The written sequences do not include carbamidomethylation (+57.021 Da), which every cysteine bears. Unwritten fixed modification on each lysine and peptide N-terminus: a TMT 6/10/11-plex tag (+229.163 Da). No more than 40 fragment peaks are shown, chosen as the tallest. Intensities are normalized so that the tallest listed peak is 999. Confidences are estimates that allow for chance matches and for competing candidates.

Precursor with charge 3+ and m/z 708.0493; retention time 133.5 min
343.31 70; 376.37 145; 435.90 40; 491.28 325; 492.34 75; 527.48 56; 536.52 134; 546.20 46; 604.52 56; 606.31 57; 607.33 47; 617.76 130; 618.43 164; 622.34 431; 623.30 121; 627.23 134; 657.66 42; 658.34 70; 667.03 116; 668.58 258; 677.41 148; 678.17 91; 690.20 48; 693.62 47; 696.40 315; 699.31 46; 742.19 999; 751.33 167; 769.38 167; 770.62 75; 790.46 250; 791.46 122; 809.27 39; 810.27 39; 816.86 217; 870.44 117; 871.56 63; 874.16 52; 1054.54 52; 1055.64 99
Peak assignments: 376.37 -> y_1 | 435.90 -> y_5(2+) | 491.28 -> y_2 | 492.34 -> y_2 iso1 | 536.52 -> b_8-18(2+) | 618.43 -> y_8(2+) | 622.34 -> y_3 | 623.30 -> y_3 iso1 | 627.23 -> b_9(2+) or b_4 | 667.03 -> y_9(2+) | 668.58 -> b_10-18(2+) | 677.41 -> b_10(2+) | 742.19 -> b_11-18(2+) | 751.33 -> y_4-18 or b_11(2+) | 769.38 -> y_4 | 790.46 -> b_5 | 791.46 -> b_5 iso1 | 816.86 -> b_12(2+) | 870.44 -> y_5 | 871.56 -> y_5 iso1 | 874.16 -> b_13(2+)
Proposed peptides: {"NLGLYPTTYTFMDK": "secure, 99%"}
Modified residues: only the fixed ones
Molecular formula: C93[13C]8H154N18[15N]2O27S
Share of listed intensity explained: 75%
Protein match: Phospholipid/glycerol acyltransferase domain-containing protein (PAPYR_1783, A0ABQ8US52)
Position in protein: 243-256
Precursor neutral mass: 2121.126 Da
Cleavage: one end was not made by the enzyme

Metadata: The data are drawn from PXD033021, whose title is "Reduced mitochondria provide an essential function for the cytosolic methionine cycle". The origin of the sample is Paratrimastix pyriformis. The sample: material: cells; tmt channels: differential centrifugation subcellular fractions (LOPIT). The enzyme used for digestion was trypsin. For these measurements the instrument was Orbitrap Fusion and fragmentation was done by CID. MS2 resolution: low (0.5 m/z tolerance).